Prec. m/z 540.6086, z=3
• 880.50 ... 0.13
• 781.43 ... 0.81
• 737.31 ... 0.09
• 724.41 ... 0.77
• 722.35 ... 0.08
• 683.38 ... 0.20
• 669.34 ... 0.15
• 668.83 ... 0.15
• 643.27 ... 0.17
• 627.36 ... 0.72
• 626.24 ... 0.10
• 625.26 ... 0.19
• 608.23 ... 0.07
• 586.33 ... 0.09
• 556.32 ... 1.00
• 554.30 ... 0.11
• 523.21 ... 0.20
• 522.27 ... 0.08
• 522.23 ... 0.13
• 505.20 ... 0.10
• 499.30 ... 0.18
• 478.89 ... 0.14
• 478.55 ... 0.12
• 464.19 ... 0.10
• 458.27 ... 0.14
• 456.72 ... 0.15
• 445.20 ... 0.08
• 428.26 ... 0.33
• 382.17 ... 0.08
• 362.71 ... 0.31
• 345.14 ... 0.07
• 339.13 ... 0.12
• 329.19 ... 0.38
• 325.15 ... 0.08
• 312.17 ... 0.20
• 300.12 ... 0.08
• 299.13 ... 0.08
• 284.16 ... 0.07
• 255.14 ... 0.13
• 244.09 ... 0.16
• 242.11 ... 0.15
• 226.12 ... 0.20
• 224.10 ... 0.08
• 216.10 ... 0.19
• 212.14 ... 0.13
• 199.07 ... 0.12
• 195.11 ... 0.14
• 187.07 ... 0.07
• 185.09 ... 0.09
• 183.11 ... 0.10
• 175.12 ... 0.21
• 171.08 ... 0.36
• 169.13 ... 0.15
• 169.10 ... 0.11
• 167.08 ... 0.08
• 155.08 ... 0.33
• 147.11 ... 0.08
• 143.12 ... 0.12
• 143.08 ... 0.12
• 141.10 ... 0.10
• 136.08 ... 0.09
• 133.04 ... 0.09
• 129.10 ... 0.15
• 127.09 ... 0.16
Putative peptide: [Carbamidomethyl]-GETGPSGPVGPAGAVGPR (prob. 0.65)
Identified fragments:
• 880.50 ... 0.13 y10
• 781.43 ... 0.81 y9
• 737.31 ... 0.09 n/a
• 724.41 ... 0.77 y8
• 722.35 ... 0.08 n/a
• 683.38 ... 0.20 n/a
• 669.34 ... 0.15 n/a
• 668.83 ... 0.15 n/a
• 643.27 ... 0.17 b7
• 627.36 ... 0.72 y7
• 626.24 ... 0.10 n/a
• 625.26 ... 0.19 b7-H2O
• 608.23 ... 0.07 n/a
• 586.33 ... 0.09 n/a
• 556.32 ... 1.00 y6
• 554.30 ... 0.11 n/a
• 523.21 ... 0.20 n/a
• 522.27 ... 0.08 n/a
• 522.23 ... 0.13 n/a
• 505.20 ... 0.10 n/a
• 499.30 ... 0.18 y5
• 478.89 ... 0.14 n/a
• 478.55 ... 0.12 n/a
• 464.19 ... 0.10 n/a
• 458.27 ... 0.14 n/a
• 456.72 ... 0.15 n/a
• 445.20 ... 0.08 n/a
• 428.26 ... 0.33 y4
• 382.17 ... 0.08 n/a
• 362.71 ... 0.31 y8 2+
• 345.14 ... 0.07 b3
• 339.13 ... 0.12 n/a
• 329.19 ... 0.38 y3
• 325.15 ... 0.08 n/a
• 312.17 ... 0.20 y3-NH3
• 300.12 ... 0.08 n/a
• 299.13 ... 0.08 int(GPSG)
• 284.16 ... 0.07 n/a
• 255.14 ... 0.13 y2-NH3
• 244.09 ... 0.16 b2
• 242.11 ... 0.15 int(GPS)
• 226.12 ... 0.20 int(GPA)
• 224.10 ... 0.08 int(GPS-H2O)
• 216.10 ... 0.19 a2
• 212.14 ... 0.13 n/a
• 199.07 ... 0.12 n/a
• 195.11 ... 0.14 n/a
• 187.07 ... 0.07 n/a
• 185.09 ... 0.09 int(PS)
• 183.11 ... 0.10 n/a
• 175.12 ... 0.21 y1
• 171.08 ... 0.36 n/a
• 169.13 ... 0.15 n/a
• 169.10 ... 0.11 int(PA)
• 167.08 ... 0.08 int(PS-H2O)
• 155.08 ... 0.33 int(GP)
• 147.11 ... 0.08 n/a
• 143.12 ... 0.12 n/a
• 143.08 ... 0.12 n/a
• 141.10 ... 0.10 int(PA-CO)
• 136.08 ... 0.09 n/a
• 133.04 ... 0.09 n/a
• 129.10 ... 0.15 n/a
• 127.09 ... 0.16 int(GP-CO)

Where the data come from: Sample source (organism): Homo sapiens. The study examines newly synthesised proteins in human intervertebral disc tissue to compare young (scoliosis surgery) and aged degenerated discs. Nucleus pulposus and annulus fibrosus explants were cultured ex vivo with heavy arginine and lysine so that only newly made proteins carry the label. Sample conditions: material: annulus fibrosus; treatment: ex vivo explant culture with heavy arginine and lysine in hypoxia (1% oxygen); time: 7 days; medium: arginine- and lysine-free alpha-MEM with 10% dialysed FBS, Arg6 and Lys4. Digestion was done with trypsin. Spectra were acquired by HCD fragmentation; the instrument was Orbitrap Fusion Lumos.